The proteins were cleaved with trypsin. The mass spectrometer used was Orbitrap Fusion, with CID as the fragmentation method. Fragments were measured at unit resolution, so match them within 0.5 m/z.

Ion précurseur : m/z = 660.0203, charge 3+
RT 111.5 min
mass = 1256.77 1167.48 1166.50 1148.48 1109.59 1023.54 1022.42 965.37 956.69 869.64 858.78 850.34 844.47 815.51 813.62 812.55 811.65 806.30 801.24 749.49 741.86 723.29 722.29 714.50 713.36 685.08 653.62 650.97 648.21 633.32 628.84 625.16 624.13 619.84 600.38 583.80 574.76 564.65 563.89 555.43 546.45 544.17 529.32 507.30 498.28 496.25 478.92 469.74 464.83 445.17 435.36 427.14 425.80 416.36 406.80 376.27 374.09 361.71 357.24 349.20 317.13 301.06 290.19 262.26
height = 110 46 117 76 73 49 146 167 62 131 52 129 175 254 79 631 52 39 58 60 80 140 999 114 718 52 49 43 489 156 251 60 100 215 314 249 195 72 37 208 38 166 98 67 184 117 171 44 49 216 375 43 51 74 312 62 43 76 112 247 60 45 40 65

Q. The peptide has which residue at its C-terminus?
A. Arginine (R).

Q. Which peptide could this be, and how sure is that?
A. [+229.1629]-SLVAIVGSGDQPEFSSR
How sure: 99%

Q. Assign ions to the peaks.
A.
mz,ion
262.26,y2+
349.20,y3+
496.25,y4+
722.29,y6+
361.71,y6++
850.34,y7+
425.80,y7++
965.37,y8+
1022.42,y9+
1109.59,y10+
555.43,y10++
1166.50,y11+
583.80,y11++
633.32,y12++
317.13,b1+
529.32,b3+
600.38,b4+
713.36,b5+
357.24,b5++
812.55,b6+
406.80,b6++
869.64,b7+
435.36,b7++
956.69,b8+
478.92,b8++
507.30,b9++
1256.77,b11+
628.84,b11++
741.86,b13++
815.51,b14++
1148.48,y11-H2O+
574.76,y11-H2O++
469.74,b8-H2O++
498.28,b9-H2O++
619.84,b11-H2O++
714.50,b5+ isotope
723.29,y6+ isotope
813.62,b6+ isotope
1023.54,y9+ isotope
1167.48,y11+ isotope

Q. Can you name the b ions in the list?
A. b1, b3, b4, b5, b6, b7, b8, b9, b11, b13 and b14.

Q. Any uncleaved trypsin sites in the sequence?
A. No missed cleavages.